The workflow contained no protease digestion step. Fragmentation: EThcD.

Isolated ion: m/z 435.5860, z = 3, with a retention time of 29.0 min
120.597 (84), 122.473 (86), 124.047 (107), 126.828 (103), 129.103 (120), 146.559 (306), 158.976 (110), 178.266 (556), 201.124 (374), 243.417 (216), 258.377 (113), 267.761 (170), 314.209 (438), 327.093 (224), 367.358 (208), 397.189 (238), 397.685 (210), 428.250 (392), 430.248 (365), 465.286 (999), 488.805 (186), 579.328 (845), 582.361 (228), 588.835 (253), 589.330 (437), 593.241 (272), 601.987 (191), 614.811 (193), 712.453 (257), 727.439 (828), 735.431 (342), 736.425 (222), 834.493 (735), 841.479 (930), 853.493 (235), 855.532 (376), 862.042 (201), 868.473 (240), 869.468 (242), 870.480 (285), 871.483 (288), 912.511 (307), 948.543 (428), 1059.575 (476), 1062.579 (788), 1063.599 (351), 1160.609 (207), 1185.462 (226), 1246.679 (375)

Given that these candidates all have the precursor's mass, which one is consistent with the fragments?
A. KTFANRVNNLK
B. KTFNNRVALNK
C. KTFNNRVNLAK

A; KTFANRVNNLK. Matches (b, y, c and z ions) = 12 for A, 5 for B and 4 for C.

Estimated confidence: 99%
Explained peaks: 588.835 y10++, 727.439 z6+, 841.479 z7+, 912.511 z8+, 1059.575 z9+, 1160.609 z10+, 465.286 c4+, 579.328 c5+, 735.431 c6+, 834.493 c7+, 948.543 c8+, 1062.579 c9+, 129.103 y1-H2O+, 430.248 b4-H2O+